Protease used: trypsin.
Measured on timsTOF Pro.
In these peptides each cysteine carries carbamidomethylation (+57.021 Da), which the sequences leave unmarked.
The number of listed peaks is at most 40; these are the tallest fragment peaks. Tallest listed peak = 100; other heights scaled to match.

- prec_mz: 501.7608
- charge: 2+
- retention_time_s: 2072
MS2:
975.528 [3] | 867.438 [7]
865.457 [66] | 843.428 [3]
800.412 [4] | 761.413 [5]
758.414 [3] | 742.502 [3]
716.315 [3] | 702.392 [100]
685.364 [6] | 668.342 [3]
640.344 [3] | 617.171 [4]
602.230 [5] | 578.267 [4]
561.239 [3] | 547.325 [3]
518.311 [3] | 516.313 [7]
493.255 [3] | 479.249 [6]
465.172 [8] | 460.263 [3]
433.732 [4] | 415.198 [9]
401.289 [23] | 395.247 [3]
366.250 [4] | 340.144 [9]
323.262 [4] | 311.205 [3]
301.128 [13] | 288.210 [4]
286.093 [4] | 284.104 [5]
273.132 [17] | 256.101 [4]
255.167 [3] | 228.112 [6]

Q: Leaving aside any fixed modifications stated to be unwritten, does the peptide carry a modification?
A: No modification to report.

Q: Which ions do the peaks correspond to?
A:
a2+ 273.132
b2+ 301.128
y3+ 401.289
internal WDL 415.198
prec-NH3++ 493.255
y4+ 516.313
b4+ 602.230
y5-NH3+ 685.364
y5+ 702.392
y6+ 865.457

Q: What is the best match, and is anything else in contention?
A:
1) HYWDLIR (99%)

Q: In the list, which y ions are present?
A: y3, y4, y5 and y6.

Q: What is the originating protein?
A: Melibiose carrier protein (CCNA_03125, A0A0H3CCC3), residues 226 to 232.

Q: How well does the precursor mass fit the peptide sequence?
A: We calculate m/z 501.7614, so the error is -1.2 ppm.